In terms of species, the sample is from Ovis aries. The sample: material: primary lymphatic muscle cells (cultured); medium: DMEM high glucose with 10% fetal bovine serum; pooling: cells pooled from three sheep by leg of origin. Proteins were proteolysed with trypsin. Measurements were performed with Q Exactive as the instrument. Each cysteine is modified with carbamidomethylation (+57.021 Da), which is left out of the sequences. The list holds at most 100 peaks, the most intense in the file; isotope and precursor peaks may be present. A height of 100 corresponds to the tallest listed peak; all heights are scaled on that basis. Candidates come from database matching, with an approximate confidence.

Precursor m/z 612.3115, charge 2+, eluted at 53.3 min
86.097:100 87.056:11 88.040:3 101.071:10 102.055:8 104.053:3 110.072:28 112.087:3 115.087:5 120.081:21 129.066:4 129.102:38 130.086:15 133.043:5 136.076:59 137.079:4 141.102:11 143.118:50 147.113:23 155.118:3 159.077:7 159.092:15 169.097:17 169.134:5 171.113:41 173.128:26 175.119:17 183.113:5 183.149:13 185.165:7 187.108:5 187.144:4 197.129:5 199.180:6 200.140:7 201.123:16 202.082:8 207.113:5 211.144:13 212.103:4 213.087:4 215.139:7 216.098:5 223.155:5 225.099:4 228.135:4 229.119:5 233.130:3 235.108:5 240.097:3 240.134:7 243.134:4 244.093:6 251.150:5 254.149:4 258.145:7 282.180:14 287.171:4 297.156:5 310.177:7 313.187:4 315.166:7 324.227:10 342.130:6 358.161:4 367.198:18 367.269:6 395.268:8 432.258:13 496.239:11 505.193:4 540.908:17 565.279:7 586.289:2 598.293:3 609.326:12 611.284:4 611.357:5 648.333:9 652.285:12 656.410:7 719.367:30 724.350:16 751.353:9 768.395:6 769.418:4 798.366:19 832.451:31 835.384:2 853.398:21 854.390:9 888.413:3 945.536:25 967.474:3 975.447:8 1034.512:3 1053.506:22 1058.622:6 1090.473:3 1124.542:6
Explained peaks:
- y1 +K, 147.11
- y2 +Y, 310.18
- y3 +G, 367.20
- y4 +E, 496.24
- y5 +L, 609.33
- y6 +D, 724.35
- y7 +E, 853.40
- y9 +SL, 1053.51
- y10 +A, 1124.54
- b2 +VA, 171.11
- b3 +S, 258.15
- y1-H2O, 129.10
- y1-NH3, 130.09
- y7-H2O, 835.38
- b3-H2O, 240.13
- a2, 143.12
- int LED, 358.16
- imm L/I, 86.10
- imm D, 88.04
- imm E, 102.06
- imm Y, 136.08
- imm Y M+1, 137.08
Proposed sequence: VASLEDLEGYK, probability 0.99
PTMs: none | Molecular formula: C54H86N12O20 | Theoretical neutral mass: 1222.6081 Da | Intensity explained: 42% | Backbone bonds with an ion: 10 of 10 | Measured neutral mass: 1222.608 Da | Residues whose order the peaks leave open: none